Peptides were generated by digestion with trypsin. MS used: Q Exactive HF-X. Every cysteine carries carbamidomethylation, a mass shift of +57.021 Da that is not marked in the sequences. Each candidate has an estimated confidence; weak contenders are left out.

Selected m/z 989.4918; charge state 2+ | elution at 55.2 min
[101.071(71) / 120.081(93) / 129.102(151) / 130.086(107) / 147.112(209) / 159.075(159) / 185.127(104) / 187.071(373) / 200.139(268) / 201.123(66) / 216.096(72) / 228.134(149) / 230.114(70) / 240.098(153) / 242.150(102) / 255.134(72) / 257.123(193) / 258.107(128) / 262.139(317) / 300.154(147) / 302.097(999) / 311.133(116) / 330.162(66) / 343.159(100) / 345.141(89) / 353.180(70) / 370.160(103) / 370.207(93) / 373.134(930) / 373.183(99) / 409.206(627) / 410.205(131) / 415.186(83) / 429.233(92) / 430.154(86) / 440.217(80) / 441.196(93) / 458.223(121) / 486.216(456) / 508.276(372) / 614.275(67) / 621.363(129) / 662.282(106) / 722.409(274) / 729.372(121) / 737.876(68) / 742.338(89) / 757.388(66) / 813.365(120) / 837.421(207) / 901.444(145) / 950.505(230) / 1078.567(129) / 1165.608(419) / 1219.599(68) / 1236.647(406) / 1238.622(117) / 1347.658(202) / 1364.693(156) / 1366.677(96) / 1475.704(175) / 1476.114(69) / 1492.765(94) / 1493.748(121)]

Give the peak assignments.
147.112 y1 +K, 262.139 y2 +D, 409.206 y3 +F, 508.276 y4 +V, 621.363 y5 +L, 722.409 y6 +T, 837.421 y7 +D, 950.505 y8 +L, 1078.567 y9 +Q, 1165.608 y10 +S, 1236.647 y11 +A, 1364.693 y12 +Q, 1492.765 y13 +Q, 187.071 b2 +DA, 302.097 b3 +D, 373.134 b4 +A, 486.216 b5 +L, 614.275 b6 +Q, 742.338 b7 +Q, 813.365 b8 +A, 129.102 y1-H2O, 130.086 y1-NH3, 1219.599 y11-NH3, 1347.658 y12-NH3, 737.876 y13-H2O 2+, 159.075 a2, 345.141 a4, 458.223 a5, 185.127 int(AL), 216.096 int(SQ), 242.150 int(LQ), 257.123 int(QQ), 258.107 int(ADA), 300.154 int(DAL), 330.162 int(LDT), 370.207 int(LQQ), 429.233 int(DTLV), 101.071 Imm-Q, 120.081 Imm-F

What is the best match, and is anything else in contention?
DADALQQASQLDTLVFDK
How sure: 99%
Other candidates: none

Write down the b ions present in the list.
b2, b3, b4, b5, b6, b7 and b8.

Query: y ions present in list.
y1, y2, y3, y4, y5, y6, y7, y8, y9, y10, y11, y12 and y13.

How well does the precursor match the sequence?
m/z (calc) = 989.4918; error = 0.0 ppm.